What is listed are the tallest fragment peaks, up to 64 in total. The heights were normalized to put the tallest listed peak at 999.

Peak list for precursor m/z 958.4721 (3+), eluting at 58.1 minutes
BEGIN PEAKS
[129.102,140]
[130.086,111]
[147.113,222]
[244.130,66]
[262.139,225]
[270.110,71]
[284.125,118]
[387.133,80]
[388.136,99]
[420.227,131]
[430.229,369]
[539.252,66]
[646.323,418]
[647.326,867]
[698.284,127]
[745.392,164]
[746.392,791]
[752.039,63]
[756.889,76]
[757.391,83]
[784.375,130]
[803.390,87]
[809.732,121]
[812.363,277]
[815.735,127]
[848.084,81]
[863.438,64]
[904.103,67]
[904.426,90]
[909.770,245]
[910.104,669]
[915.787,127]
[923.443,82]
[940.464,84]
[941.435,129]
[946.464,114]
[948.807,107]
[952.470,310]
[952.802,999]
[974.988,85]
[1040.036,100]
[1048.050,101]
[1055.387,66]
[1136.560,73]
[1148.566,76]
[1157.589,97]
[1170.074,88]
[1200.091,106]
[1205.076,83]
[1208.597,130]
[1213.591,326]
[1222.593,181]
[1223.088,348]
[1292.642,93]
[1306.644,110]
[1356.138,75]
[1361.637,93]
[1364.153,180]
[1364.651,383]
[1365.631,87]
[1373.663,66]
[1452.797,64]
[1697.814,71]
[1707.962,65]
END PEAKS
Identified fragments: 147.113 is y1 +K, 262.139 is y2 +D, 430.229 is y4 +PA, 1213.591 is y11, 756.889 is y14²⁺ +SLV, 1048.050 is y19²⁺, 1361.637 is b12, 1222.593 is b22²⁺, 1306.644 is b24²⁺ +PA, 1364.153 is b25²⁺ +D, 129.102 is y1-H2O, 130.086 is y1-NH3, 244.130 is y2-H2O, 270.110 is b3-H2O, 1170.074 is b21-H2O²⁺, 952.470 is p-H2O³⁺, 952.802 is p-NH3³⁺, 284.125 is int(PAD), 757.391 is y14²⁺ M+1, 1223.088 is b22²⁺ M+1, 1364.651 is b25²⁺ M+1
Potential peptides:
  ESAFQSEPRISESLVRH(+57.02)ASTSSPADK | 35%
  none of these | 65%
Measured neutral mass: 2872.394 Da

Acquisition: The protease here was trypsin. The instrument in this experiment was Orbitrap Exploris 480; ions were fragmented by HCD.